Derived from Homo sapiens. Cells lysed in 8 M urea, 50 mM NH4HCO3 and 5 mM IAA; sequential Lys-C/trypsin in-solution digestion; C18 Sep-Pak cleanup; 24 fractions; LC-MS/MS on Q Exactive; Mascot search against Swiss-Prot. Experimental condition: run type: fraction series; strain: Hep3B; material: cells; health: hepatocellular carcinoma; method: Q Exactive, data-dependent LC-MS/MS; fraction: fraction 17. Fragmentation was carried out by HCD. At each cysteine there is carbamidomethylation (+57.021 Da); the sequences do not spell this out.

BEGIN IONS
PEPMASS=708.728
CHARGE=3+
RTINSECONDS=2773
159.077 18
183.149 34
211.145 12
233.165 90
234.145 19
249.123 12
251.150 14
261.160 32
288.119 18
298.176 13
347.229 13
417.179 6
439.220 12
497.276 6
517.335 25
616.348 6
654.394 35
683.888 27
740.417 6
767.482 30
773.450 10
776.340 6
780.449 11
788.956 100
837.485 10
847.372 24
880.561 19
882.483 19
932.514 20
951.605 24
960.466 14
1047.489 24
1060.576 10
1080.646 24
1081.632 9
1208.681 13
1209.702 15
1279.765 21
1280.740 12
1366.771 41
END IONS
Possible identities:
1) LFTGEPISAQEALLHGLLSK: 0.99
Elemental formula: C97H158N24O29; Monoisotopic mass: 2123.1627 Da; Residues the ladder does not order: L1-F2, T3-E5, P6-I7, S8-Q10, G16-L17, S19-K20
Explained peaks:
  159.077 int. TG
  183.149 int. PI-CO
  211.145 int. PI
  233.165 a2
  234.145 y2
  249.123 int. FT
  251.150 int. LH
  261.160 b2
  288.119 int. TGE
  298.176 int. PIS
  347.229 y3
  497.276 int. PISAQ
  517.335 y5
  654.394 y6
  683.888 y13 2+
  767.482 y7
  780.449 y15-NH3 2+
  788.956 y15 2+
  880.561 y8
  932.514 y18 2+
  951.605 y9
  1080.646 y10
  1366.771 y13